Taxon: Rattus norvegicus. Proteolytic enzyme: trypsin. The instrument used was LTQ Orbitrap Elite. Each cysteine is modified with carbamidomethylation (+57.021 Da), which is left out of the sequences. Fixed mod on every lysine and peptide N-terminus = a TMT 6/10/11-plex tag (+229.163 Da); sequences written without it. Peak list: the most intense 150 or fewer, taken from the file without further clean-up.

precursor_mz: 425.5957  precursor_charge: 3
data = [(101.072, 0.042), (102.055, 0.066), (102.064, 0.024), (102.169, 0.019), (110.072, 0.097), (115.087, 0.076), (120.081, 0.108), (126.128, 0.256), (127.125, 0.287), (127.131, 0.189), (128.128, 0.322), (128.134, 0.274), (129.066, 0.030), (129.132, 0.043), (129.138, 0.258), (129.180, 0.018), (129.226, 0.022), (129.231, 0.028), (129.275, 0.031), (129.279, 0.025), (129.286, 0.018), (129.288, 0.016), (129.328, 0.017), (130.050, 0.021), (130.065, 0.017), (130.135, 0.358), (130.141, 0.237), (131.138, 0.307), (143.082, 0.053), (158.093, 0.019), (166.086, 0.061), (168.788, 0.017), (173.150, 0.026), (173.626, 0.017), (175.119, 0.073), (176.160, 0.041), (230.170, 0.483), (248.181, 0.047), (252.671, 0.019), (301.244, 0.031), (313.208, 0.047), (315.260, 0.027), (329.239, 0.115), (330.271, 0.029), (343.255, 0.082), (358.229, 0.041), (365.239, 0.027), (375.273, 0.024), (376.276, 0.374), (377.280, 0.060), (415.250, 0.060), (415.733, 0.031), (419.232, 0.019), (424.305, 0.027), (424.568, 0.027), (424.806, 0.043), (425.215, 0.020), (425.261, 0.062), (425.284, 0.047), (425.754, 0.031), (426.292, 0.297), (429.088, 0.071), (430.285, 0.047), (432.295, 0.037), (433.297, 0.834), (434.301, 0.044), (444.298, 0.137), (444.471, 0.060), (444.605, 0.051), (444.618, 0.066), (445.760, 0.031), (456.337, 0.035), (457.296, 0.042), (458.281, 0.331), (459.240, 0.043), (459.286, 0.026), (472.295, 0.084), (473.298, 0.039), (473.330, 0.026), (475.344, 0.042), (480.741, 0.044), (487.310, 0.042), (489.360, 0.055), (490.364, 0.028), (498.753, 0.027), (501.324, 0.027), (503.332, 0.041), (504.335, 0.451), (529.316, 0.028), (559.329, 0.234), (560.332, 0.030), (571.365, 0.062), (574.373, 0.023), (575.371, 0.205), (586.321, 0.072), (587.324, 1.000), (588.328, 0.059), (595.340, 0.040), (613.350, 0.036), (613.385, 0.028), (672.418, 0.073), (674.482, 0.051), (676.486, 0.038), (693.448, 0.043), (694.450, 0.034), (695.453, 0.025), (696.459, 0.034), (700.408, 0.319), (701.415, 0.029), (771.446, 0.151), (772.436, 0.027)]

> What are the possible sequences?
VEEIAAGK (0.99)

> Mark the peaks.
376.28 y1
433.30 y2
504.34 y3
252.67 y3++
575.37 y4
329.24 b1
458.28 b2
587.32 b3
700.41 b4
771.45 b5
487.31 y3-NH3
301.24 a1
430.29 a2
559.33 a3
672.42 a4
101.07 AG-CO internal
115.09 AA-CO internal
129.07 AG internal
143.08 AA internal
102.06 imm(E)
230.17 cleaved tag
126.13 reporter
127.13 reporter
127.13 reporter
128.13 reporter
128.13 reporter
129.13 reporter
129.14 reporter
130.14 reporter
130.14 reporter
131.14 reporter
377.28 y1 isotope
434.30 y2 isotope
459.29 b2 isotope
560.33 a3 isotope
588.33 b3 isotope
701.42 b4 isotope

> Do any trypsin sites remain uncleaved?
It has none.

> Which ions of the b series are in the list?
b1, b2, b3, b4 and b5.